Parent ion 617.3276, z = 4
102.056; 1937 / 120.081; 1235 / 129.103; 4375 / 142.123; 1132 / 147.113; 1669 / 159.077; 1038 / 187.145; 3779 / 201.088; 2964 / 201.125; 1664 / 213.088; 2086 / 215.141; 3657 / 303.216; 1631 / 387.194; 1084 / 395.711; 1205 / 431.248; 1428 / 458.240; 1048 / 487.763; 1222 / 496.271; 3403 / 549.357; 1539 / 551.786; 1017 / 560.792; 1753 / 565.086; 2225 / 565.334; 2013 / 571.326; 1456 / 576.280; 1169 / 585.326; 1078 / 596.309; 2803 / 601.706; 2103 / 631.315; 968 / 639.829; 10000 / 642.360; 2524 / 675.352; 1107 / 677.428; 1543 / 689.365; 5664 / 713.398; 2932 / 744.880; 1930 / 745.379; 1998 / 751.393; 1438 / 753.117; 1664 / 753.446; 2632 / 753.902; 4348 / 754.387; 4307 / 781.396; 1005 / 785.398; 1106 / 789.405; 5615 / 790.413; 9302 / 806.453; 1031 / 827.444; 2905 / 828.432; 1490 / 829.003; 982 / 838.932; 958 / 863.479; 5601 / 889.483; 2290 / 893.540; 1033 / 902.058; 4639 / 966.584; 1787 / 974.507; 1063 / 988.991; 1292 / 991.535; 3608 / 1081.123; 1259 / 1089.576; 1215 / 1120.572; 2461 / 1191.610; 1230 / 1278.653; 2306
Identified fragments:
m/z 102.056: imm. E
m/z 120.081: imm. F
m/z 129.103: y1-H2O
m/z 147.113: y1
m/z 159.077: internal-SA
m/z 187.145: a2
m/z 201.088: internal-AE
m/z 215.141: b2
m/z 303.216: y2
m/z 387.194: b7-NH3++
m/z 395.711: b7++
m/z 487.763: y8-NH3++
m/z 496.271: y8++
m/z 549.357: y4
m/z 551.786: y9-H2O++
m/z 560.792: y9++
m/z 596.309: y10++
m/z 631.315: y11-NH3++
m/z 639.829: y11++
m/z 689.365: y12++
m/z 744.880: y13-H2O++
m/z 745.379: y13-NH3++
m/z 751.393: y20+++
m/z 789.405: y14++
m/z 790.413: b7
m/z 806.453: y6
m/z 838.932: y15++
m/z 863.479: y7
m/z 889.483: b8
m/z 974.507: y8-NH3
m/z 988.991: y18++
m/z 991.535: y8
m/z 1089.576: b10
m/z 1120.572: y9
m/z 1191.610: y10
m/z 1278.653: y11
Candidates, best first:
  LTFKDGQVAEVSAEQGEQFVRK (prob. 0.99)
Molecular formula: C108H172N30O36
Backbone bonds with an ion: 14 of 21
Source protein: Aminopeptidase (C3Y92_09925, A0A4P6HLP9)
Position in protein: 268-289

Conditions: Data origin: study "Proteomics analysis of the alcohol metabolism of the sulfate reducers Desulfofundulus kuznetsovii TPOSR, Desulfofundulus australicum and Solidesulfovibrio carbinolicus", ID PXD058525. Experimental condition: material: cells; genotype: wild type; treatment: electron donor: ethanol; dose: 20 mM; medium: sulfate basal medium with cobalt and vitamin B12; time: mid-exponential phase. Proteolytic enzyme: trypsin. Instrument and fragmentation method: Orbitrap Exploris 480, HCD.